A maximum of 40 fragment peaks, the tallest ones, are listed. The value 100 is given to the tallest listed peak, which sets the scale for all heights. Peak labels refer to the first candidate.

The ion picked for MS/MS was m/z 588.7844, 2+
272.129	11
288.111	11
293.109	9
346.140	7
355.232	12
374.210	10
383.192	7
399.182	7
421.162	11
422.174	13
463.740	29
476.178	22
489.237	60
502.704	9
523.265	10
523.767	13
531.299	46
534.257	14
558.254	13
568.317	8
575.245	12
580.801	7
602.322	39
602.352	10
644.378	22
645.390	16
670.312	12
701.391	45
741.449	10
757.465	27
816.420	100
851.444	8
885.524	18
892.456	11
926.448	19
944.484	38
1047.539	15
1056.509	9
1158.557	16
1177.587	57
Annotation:
| m/z | ion |
|---|---|
| 374.21 | y3 +QAR |
| 489.24 | y4 +D |
| 602.32 | y5 +L |
| 701.39 | y6 +V |
| 816.42 | y7 +D |
| 944.48 | y8 +Q |
| 523.27 | y9^2 +T |
| 476.18 | b4 |
| 575.25 | b5 +V |
| 463.74 | y8-18^2 |
| 670.31 | b6-18 |
| 523.77 | y9^2 iso1 |
Top hit: MTQDVLDQAR
Certainty: confident
Also possible: nothing close
Modified residues: none
Chemical formula: C47H81N15O18S
Theoretical neutral mass: 1175.5605 Da
Error: -5.3 ppm
Cleavages seen: 7 of 9
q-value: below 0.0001
From protein: ABC transporter substrate-binding protein (CCNA_02716, A0A0H3CCW7)
Peptide ends: one end was not made by the enzyme

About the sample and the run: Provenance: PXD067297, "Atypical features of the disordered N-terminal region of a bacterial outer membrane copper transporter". The sample analysed here came from Caulobacter vibrioides NA1000. Sample conditions: strain: NA1000; medium: PYE. The protease here was trypsin. Run on timsTOF Pro.